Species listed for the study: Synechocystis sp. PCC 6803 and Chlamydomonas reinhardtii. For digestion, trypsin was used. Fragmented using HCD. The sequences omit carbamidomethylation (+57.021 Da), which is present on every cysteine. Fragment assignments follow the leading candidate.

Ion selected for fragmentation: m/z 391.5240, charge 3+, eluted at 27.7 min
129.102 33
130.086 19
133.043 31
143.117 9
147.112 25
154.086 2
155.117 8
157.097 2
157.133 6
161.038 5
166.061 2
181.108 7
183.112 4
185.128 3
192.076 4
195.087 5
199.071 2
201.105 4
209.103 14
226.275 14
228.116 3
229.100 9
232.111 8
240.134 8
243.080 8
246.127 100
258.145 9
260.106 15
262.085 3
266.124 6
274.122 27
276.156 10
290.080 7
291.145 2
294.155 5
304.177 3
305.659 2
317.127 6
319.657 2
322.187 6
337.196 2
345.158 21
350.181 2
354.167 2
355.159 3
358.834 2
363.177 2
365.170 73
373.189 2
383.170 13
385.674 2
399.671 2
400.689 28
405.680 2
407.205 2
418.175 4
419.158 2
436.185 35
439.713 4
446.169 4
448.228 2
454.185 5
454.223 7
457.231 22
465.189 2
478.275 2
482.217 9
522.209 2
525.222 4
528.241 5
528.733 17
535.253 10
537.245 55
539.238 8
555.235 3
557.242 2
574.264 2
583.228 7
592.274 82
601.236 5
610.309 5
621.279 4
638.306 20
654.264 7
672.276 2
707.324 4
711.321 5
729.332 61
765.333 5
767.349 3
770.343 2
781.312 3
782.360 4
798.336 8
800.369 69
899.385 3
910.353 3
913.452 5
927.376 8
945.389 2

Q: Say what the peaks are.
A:
mz,ion
147.112,y1
276.156,y2
436.185,y3
535.253,y4
592.274,y5
729.332,y6
365.170,y6(2+)
800.369,y7
400.689,y7(2+)
913.452,y8
457.231,y8(2+)
537.245,y9(2+)
260.106,b2
373.189,b3
291.145,b5(2+)
638.306,b6
319.657,b6(2+)
129.102,y1-18
130.086,y1-17
258.145,y2-18
418.175,y3-18
419.158,y3-17
574.264,y5-18
711.321,y6-18
782.360,y7-18
448.228,y8-18(2+)
528.241,y9-18(2+)
528.733,y9-17(2+)
232.111,a2
610.309,a6
157.097,int GV
157.133,int LA-28
181.108,int AH-28
185.128,int LA
195.087,int HG
209.103,int AH
246.127,int CL-28
262.085,int CE-28
266.124,int AHG
274.122,int CL
290.080,int CE
294.155,int HGV
317.127,int GVC
322.187,int LAH
345.158,int CLA
446.169,int GVCE
454.185,int HGVC
482.217,int CLAH
133.043,immonium C(cam)

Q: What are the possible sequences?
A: VCLAHGVCEK [99%]

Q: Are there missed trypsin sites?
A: Zero missed sites.

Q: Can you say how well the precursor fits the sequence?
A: The expected m/z is 391.5232, making the error +2.0 ppm.